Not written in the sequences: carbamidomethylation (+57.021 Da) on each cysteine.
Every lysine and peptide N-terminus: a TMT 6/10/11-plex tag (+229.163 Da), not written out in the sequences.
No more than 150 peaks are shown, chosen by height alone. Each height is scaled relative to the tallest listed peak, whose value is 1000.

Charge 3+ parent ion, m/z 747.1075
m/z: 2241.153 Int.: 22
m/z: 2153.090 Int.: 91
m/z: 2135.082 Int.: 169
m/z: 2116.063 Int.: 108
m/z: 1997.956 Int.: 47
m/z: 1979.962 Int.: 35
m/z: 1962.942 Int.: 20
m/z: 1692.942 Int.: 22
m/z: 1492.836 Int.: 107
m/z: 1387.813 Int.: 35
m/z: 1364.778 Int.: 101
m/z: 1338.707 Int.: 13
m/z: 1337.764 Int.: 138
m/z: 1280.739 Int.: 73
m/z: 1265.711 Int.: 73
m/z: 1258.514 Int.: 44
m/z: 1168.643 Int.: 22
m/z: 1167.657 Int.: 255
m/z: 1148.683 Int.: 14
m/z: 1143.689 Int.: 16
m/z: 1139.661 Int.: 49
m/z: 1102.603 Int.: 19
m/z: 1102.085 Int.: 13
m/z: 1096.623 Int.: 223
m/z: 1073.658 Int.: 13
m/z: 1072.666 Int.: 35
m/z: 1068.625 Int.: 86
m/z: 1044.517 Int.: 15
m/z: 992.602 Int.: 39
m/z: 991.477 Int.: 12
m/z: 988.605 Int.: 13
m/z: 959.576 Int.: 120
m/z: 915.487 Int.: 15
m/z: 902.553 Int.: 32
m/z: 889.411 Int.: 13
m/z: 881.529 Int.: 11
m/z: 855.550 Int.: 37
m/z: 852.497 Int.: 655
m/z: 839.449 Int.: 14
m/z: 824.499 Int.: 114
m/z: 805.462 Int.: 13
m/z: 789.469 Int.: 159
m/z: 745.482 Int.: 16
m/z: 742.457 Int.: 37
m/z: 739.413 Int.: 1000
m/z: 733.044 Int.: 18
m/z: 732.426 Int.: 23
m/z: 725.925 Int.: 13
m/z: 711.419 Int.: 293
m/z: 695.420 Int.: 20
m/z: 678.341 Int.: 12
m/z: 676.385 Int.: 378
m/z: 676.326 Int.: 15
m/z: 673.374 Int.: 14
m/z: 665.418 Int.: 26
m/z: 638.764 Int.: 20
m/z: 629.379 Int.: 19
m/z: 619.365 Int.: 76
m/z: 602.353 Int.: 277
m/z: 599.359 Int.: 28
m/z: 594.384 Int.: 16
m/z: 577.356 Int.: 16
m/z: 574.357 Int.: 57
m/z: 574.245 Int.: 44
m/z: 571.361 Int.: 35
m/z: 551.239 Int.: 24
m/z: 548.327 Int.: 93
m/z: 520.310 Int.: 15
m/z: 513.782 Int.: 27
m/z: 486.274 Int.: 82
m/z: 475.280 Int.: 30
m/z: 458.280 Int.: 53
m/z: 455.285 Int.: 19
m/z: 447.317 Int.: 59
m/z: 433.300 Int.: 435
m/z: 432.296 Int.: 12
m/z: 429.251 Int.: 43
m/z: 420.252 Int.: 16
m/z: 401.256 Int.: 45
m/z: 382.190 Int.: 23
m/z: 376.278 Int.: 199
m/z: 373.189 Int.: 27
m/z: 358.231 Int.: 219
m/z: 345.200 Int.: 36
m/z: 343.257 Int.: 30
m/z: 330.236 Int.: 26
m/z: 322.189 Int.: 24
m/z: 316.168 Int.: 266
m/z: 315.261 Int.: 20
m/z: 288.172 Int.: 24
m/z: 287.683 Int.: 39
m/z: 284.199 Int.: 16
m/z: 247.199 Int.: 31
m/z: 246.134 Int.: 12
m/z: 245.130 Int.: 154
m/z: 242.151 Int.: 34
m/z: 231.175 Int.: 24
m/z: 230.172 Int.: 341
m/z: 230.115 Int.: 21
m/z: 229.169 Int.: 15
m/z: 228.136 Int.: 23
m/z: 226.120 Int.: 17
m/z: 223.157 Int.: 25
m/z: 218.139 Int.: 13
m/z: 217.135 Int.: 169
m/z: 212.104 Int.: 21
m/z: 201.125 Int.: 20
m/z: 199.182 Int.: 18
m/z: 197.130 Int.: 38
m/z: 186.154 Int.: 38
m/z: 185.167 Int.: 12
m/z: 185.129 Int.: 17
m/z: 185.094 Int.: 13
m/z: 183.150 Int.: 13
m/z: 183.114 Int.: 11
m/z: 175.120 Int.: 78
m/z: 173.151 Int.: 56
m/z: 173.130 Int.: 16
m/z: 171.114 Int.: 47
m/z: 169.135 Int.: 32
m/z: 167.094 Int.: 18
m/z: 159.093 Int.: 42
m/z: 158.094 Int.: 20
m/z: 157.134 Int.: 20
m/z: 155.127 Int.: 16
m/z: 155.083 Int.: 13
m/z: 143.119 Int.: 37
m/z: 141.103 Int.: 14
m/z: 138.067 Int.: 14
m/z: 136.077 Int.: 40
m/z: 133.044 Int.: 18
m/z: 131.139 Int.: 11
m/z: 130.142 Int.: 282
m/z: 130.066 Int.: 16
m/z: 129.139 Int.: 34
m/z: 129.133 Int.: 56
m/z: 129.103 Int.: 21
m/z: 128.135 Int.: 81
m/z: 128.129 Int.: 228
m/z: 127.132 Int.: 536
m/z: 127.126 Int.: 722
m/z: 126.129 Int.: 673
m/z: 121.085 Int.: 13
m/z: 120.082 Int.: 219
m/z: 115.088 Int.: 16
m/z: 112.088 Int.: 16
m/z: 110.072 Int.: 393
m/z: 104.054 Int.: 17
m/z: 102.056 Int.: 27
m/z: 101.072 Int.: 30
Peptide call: QPFHIPFALGLLGADGK
Certainty: confident
Modified residues: only the fixed ones; Calculated monoisotopic mass: 2238.2931 Da; Precursor error: +3.4 ppm; Share of listed intensity explained: 78%; Backbone bonds with an ion: 16 of 16; Organism: Cupriavidus necator; Precursor neutral mass: 2238.301 Da; Stretches of unproven order: none
Identified fragments: Q immonium (101.07); H immonium (110.07); F immonium (120.08); F immonium 13C (121.09); reporter (126.13); reporter (127.13); reporter (127.13); reporter (128.13); reporter (128.14); reporter (129.13); reporter (129.14); reporter (130.14); reporter (131.14); int(LG-CO) (143.12); int(AL-CO) (157.13); int(LG) (171.11); int(AL) (185.13); int(PF-CO) (217.14); int(PF-CO) 13C (218.14); intact tag (230.17); intact tag 13C (231.18); int(ALG) (242.15); int(PF) (245.13); int(PF) 13C (246.13); int(LGL) (284.20); int(PFA) (316.17); a1 (330.24); b1 (358.23); y1 (376.28); int(PFH) (382.19); int(IPFA) (429.25); y2 (433.30); b2 (455.29); b6(2+) (475.28); int(PFALG) (486.27); y3 (548.33); a3 (574.36); int(PFALGL) (599.36); b3 (602.35); y4 (619.37); y5 (676.39); a4 (711.42); b11(2+) (725.93); b4 (739.41); y6 (789.47); a5 (824.50); b5 (852.50); y7 (902.55); y8 (959.58); a7 (1068.63); y9 (1072.67); b7 (1096.62); a8 (1139.66); b8 (1167.66); b9 (1280.74); b10 (1337.76); y12 (1387.81)

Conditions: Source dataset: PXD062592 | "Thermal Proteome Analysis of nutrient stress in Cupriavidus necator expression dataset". Derived from Cupriavidus necator H16. Conditions of this sample: strain: H16; material: cells. Proteins were proteolysed with trypsin. Note that the instrument was Q Exactive. Charge deconvolution was applied to those fragments whose charge was readable.